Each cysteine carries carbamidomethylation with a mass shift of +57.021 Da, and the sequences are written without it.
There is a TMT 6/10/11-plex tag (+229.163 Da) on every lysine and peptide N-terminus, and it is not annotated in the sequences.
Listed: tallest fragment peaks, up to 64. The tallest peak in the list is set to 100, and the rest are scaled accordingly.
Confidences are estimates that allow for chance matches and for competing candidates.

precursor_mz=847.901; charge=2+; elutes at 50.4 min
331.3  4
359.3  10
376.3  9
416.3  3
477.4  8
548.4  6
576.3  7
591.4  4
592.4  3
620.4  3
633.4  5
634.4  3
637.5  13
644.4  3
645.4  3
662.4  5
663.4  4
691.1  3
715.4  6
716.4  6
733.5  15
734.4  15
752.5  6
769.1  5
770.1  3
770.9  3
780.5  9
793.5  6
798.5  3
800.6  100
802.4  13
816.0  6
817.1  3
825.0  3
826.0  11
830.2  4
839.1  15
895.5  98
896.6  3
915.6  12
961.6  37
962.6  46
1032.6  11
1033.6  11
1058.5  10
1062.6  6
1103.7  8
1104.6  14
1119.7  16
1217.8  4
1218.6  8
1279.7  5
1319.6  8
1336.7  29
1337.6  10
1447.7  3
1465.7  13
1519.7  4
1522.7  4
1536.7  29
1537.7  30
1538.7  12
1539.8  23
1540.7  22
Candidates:
#1 EGCGFDYCTK - 0.99
Elemental formula: C67[13C]8H113N15[15N]2O23S2; Calculated mass: 1693.7846 Da; Bonds covered: 9 of 9; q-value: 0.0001; Protein match: F-box only protein 5 (FBXO5, Q9UKT4); Residues: 399-408; Organism: Homo sapiens; Measured neutral mass: 1693.787 Da; Order taken from the database: none
Explained peaks: 331.3 a1, 359.3 b1, 376.3 y1, 416.3 b2, 477.4 y2, 548.4 a3, 576.3 b3, 620.4 y3-NH3, 633.4 b4, 634.4 b4 M+1, 637.5 y3, 752.5 a5, 780.5 b5, 800.6 y4, 839.1 p-H2O(2+), 895.5 b6, 896.6 b6 M+1, 915.6 y5, 1058.5 b7, 1062.6 y6, 1119.7 y7, 1218.6 b8, 1279.7 y8, 1319.6 b9, 1336.7 y9, 1337.6 y9 M+1

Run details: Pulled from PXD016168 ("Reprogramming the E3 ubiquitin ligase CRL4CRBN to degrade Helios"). Sample origin: Homo sapiens. Recorded for this sample: run type: fraction series; strain: Jurkat; material: cells; health: T-cell acute lymphoblastic leukemia cell line; time: 4 hours; tmt channels: vehicle (DMSO) x3, ALV1 1 µM, ALV2 1 µM; fraction: 17. The enzyme used for digestion was trypsin. MS/MS on Orbitrap Fusion Lumos, fragmentation by CID. Expect fragment mass errors of up to 0.5 m/z.